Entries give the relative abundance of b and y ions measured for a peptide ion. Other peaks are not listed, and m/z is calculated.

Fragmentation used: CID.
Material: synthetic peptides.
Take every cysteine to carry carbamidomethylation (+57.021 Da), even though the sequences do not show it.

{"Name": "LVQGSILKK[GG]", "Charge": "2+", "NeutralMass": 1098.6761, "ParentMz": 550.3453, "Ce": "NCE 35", "ms2": [[213.160,20,"b2"],[261.156,21,"y1"],[341.218,24,"b3"],[389.251,34,"y2"],[398.240,5,"b4"],[444.269,100,"y7²⁺"],[485.272,8,"b5"],[493.803,48,"y8²⁺"],[502.335,43,"y3"],[598.356,9,"b6"],[615.419,20,"y4"],[702.451,18,"y5"],[711.440,12,"b7"],[759.472,81,"y6"],[839.535,11,"b8"],[887.531,45,"y7"]]}

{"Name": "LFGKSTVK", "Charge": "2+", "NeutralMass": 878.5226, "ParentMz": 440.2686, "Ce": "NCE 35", "ms2": [[147.113,5,"y1"],[261.160,15,"b2"],[310.192,5,"y6²⁺"],[318.181,2,"b3"],[383.727,48,"y7²⁺"],[434.261,9,"y4"],[562.356,4,"y5"],[619.377,100,"y6"],[733.424,11,"b7"],[766.446,12,"y7"]]}

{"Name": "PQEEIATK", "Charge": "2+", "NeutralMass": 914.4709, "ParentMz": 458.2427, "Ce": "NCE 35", "ms2": [[147.113,9,"y1"],[216.644,2,"y4²⁺"],[226.119,43,"b2"],[248.160,12,"y2"],[281.166,1,"y5²⁺"],[319.198,15,"y3"],[345.687,2,"y6²⁺"],[355.161,14,"b3"],[409.716,4,"y7²⁺"],[432.282,25,"y4"],[484.204,14,"b4"],[561.324,18,"y5"],[597.288,9,"b5"],[668.325,9,"b6"],[690.367,100,"y6"],[769.373,7,"b7"],[818.425,31,"y7"]]}